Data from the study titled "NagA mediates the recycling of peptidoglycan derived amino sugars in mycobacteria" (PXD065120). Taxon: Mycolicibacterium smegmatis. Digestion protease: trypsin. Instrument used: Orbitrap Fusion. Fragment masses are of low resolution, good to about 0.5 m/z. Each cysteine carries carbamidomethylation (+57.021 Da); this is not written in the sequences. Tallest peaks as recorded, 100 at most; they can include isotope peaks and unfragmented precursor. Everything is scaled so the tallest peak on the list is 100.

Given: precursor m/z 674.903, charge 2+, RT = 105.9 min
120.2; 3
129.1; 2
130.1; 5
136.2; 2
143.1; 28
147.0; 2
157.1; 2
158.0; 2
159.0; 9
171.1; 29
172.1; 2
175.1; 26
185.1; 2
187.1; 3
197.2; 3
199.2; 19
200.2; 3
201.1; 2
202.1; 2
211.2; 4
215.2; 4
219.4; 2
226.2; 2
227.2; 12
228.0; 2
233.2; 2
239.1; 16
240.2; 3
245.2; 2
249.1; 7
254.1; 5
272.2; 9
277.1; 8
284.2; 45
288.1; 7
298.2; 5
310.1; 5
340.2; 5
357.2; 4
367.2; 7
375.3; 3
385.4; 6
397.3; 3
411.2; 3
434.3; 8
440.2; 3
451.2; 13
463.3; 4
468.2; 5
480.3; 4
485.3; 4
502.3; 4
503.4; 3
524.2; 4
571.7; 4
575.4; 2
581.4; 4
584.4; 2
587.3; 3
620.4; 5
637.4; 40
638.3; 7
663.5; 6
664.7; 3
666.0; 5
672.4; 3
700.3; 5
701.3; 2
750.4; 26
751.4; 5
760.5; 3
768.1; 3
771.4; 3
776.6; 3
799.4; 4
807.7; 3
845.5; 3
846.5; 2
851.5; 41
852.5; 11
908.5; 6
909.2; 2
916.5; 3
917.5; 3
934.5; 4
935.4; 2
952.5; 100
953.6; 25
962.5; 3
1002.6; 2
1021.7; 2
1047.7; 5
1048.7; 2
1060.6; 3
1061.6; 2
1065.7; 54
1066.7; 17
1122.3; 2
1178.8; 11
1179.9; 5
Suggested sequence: GLLLTTLWYIR
Est. probability: 0.99
Alternatives: n/a
Mods: none; Share of listed intensity explained: 65%; Source protein: CalR5 (MSMEI_4353, I7FQ28); Position in protein: 358-368; Observed mass: 1347.791 Da
Fragment matches: {"952.5": "y7", "1065.7": "y8", "284.2": "b3", "851.5": "y6", "637.4": "y4", "171.1": "b2", "143.1": "a2", "750.4": "y5", "175.1": "y1", "953.6": "y7 M+1", "1066.7": "y8 M+1", "451.2": "y3", "1178.8": "y9", "852.5": "y6 M+1", "159.0": "immonium W", "434.3": "y3-NH3", "288.1": "y2", "638.3": "y4 M+1", "751.4": "y5 M+1", "620.4": "y4-NH3", "1179.9": "y9 M+1", "581.4": "b6-H2O", "480.3": "b5-H2O", "934.5": "y7-H2O", "397.3": "b4", "157.1": "y1-H2O"}